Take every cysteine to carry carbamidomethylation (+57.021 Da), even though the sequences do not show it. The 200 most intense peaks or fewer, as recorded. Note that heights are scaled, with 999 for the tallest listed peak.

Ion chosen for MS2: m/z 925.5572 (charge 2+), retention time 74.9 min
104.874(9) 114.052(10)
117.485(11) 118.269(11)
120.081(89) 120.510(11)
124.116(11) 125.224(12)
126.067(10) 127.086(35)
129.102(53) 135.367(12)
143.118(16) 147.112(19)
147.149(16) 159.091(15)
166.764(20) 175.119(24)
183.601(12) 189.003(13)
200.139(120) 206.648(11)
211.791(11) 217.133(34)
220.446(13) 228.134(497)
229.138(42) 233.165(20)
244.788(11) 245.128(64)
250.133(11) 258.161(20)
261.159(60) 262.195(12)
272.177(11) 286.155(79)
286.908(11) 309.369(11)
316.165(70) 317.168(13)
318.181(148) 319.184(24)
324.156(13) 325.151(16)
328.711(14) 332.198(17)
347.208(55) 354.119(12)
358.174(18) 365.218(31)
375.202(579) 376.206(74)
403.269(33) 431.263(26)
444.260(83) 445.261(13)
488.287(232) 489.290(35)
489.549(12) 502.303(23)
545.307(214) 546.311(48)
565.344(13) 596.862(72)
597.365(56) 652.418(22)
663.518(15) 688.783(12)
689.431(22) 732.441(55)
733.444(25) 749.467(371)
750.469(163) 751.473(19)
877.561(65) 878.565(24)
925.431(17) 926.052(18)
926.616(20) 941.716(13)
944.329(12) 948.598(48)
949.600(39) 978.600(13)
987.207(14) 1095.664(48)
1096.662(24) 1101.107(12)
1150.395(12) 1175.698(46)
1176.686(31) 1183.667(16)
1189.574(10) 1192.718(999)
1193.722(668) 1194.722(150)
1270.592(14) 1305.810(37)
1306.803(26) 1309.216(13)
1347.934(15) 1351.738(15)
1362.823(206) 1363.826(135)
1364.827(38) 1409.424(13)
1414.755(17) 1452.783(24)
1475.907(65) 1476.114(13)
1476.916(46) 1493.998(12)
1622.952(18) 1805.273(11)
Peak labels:
m/z 175.12: y(1)+
m/z 652.42: y(6)+
m/z 749.47: y(7)+
m/z 877.56: y(8)+
m/z 948.60: y(9)+
m/z 1095.66: y(10)+
m/z 1192.72: y(11)+
m/z 596.86: y(11)++
m/z 1305.81: y(12)+
m/z 1362.82: y(13)+
m/z 1475.91: y(14)+
m/z 228.13: b(2)+
m/z 375.20: b(3)+
m/z 488.29: b(4)+
m/z 545.31: b(5)+
m/z 732.44: y(7)-NH3+
m/z 1175.70: y(11)-NH3+
m/z 200.14: a(2)+
m/z 347.21: a(3)+
m/z 217.13: PF-CO internal
m/z 233.17: IF-CO internal
m/z 245.13: PF internal
m/z 261.16: IF internal
m/z 316.17: PFA internal
m/z 318.18: FLG internal
m/z 365.22: PPLG internal
m/z 431.26: IFLG internal
m/z 444.26: PFAK internal
m/z 120.08: Imm-F
m/z 229.14: b(2)+ iso1
m/z 317.17: PFA internal iso1
m/z 319.18: FLG internal iso1
m/z 376.21: b(3)+ iso1
m/z 445.26: PFAK internal iso1
m/z 489.29: b(4)+ iso1
m/z 546.31: b(5)+ iso1
m/z 597.37: y(11)++ iso1
m/z 733.44: y(7)-NH3+ iso1
m/z 750.47: y(7)+ iso1
m/z 751.47: y(7)+ iso2
m/z 878.57: y(8)+ iso1
m/z 949.60: y(9)+ iso1
m/z 1096.66: y(10)+ iso1
m/z 1193.72: y(11)+ iso1
m/z 1194.72: y(11)+ iso2
m/z 1306.80: y(12)+ iso1
m/z 1363.83: y(13)+ iso1
m/z 1364.83: y(13)+ iso2
m/z 1476.92: y(14)+ iso1
Leading candidate: (carb)-AIFLGIPFAKPPLGPLR (confidence 0.99)
Elemental formula: C91H144N22O19
Theoretical neutral mass: 1849.0978 Da
Precursor error: +1.1 ppm
From protein: Liver carboxylesterase 1 (CES1, P23141)
Residues: 48-64
Measured neutral mass: 1849.100 Da
Order not shown by the fragments: A1-I2, P12-L16

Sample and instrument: Biological source: Homo sapiens. Experimental condition: clinical group: histologically normal; time: adult; material: liver; extract: SDS-PAGE gel protein fractionation; method: gel fractionation, LTQ Orbitrap Velos; fraction: 20. Fragmentation was carried out by HCD.